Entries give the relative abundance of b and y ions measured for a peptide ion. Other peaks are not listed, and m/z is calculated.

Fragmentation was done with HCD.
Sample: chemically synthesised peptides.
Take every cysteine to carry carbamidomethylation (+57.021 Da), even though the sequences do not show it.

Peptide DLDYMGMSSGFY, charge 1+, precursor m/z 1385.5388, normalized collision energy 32
182.081 49 y1
229.118 280 b2
329.150 122 y2
344.145 999 b3
473.203 41 y4
507.209 219 b4
560.235 27 y5
638.249 67 b5
695.271 299 b6
826.311 65 b7
913.343 19 b8

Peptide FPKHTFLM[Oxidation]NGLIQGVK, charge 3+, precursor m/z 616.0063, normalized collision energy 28
147.113 999 y1
245.128 180 b2
246.181 87 y2
303.203 229 y3
379.703 237 b6²⁺
431.261 195 y4
436.245 432 b7²⁺
488.268 166 y9²⁺
509.763 448 b8²⁺
544.345 524 y5
544.810 155 y10²⁺
566.784 210 b9²⁺
611.330 250 b5
651.837 129 b11²⁺
657.429 158 y6
708.379 167 b12²⁺
737.398 171 y13²⁺
758.398 196 b6
801.445 373 y14²⁺
828.494 664 y8
849.972 233 y15²⁺
850.453 511 b15²⁺
871.482 159 b7
975.529 225 y9

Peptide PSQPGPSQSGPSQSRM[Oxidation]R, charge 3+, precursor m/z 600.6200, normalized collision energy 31
185.092 41 b2
313.151 123 b3
410.203 17 b4
467.730 13 y8²⁺
511.246 30 y9²⁺
575.275 22 y10²⁺
618.791 13 y11²⁺
667.318 52 y12²⁺
695.828 94 y13²⁺
744.355 999 y14²⁺
808.384 65 y15²⁺
851.900 123 y16²⁺

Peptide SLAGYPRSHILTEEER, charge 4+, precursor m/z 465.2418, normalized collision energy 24
175.119 11 y1
201.123 117 b2
304.162 22 y2
329.182 7 b4
388.693 9 y6²⁺
399.224 12 b11³⁺
445.235 13 y7²⁺
456.241 46 y11³⁺
485.249 26 b9²⁺
510.595 13 y12³⁺
529.602 87 y13³⁺
541.791 20 b10²⁺
553.281 999 y14³⁺
557.280 8 y9²⁺
562.247 21 y4
590.976 38 y15³⁺
598.333 20 b11²⁺
663.294 91 y5
683.857 45 y11²⁺
765.389 8 y12²⁺
776.378 60 y6
793.900 9 y13²⁺

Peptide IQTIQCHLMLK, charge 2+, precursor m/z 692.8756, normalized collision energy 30
147.113 182 y1
242.150 549 b2
260.197 160 y2
343.198 264 b3
391.237 163 y3
465.238 45 y7²⁺
497.761 22 b8²⁺
504.321 101 y4
521.780 24 y8²⁺
572.304 179 y9²⁺
619.823 18 b10²⁺
636.334 125 y10²⁺
641.380 104 y5
801.411 226 y6
881.430 48 b7
929.470 386 y7
994.514 76 b8
1042.554 250 y8
1125.554 133 b9
1143.601 999 y9
1238.638 46 b10
1271.660 16 y10

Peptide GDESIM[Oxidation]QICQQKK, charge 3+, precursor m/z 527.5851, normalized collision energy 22
147.113 16 y1
173.056 313 b2
302.098 87 b3
346.181 36 y5²⁺
389.130 38 b4
402.723 27 y6²⁺
466.753 74 y7²⁺
540.270 398 y8²⁺
596.812 471 y9²⁺
640.328 999 y10²⁺
691.356 40 y5
704.850 977 y11²⁺
762.363 10 y12²⁺

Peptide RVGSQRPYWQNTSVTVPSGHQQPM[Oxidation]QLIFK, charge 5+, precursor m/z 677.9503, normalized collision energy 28
147.113 132 y1
294.181 231 y2
342.699 59 b6²⁺
407.265 62 y3
446.752 33 y7²⁺
472.757 120 b8²⁺
477.247 31 y12³⁺
491.916 42 b12³⁺
509.598 217 y13³⁺
520.349 38 y4
565.796 136 b9²⁺
574.810 49 y9²⁺
587.632 76 b15³⁺
629.826 323 b10²⁺
638.336 73 y17³⁺
643.340 38 y10²⁺
671.850 60 y11²⁺
686.847 259 b11²⁺
715.366 177 y12²⁺
737.371 224 b12²⁺
763.893 999 y13²⁺
780.887 426 b13²⁺
789.396 30 b21³⁺
813.427 75 y14²⁺
830.421 266 b14²⁺
863.951 161 y15²⁺
864.434 248 b23³⁺
880.945 190 b15²⁺
892.496 156 y7
913.485 81 y16²⁺
930.479 72 b16²⁺
957.001 60 y17²⁺
1020.555 35 y8

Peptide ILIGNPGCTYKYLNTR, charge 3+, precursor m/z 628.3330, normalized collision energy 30
175.119 28 y1
227.175 401 b2
276.167 7 y2
390.210 37 y3
503.294 47 y4
609.800 27 y9²⁺
638.311 60 y10²⁺
666.357 92 y5
686.838 943 y11²⁺
743.859 150 y12²⁺
772.370 659 y13²⁺
794.452 58 y6
828.912 999 y14²⁺
885.454 181 y15²⁺
957.515 51 y7
1058.563 60 y8
1218.594 34 y9
1275.615 22 y10
1372.668 50 y11

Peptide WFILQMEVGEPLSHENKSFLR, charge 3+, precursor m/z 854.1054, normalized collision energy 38
175.119 376 y1
288.203 63 y2
334.155 999 b2
447.239 296 b3
447.246 296 y7²⁺
522.303 145 y4
559.291 243 y9²⁺
664.359 592 y11²⁺
757.392 201 y13²⁺
764.441 286 y6
806.926 116 y14²⁺
893.484 255 y7
936.967 103 y16²⁺
1030.543 259 y8
1117.575 338 y9
1230.659 118 y10
1327.712 944 y11
1513.776 362 y13
1741.887 90 y15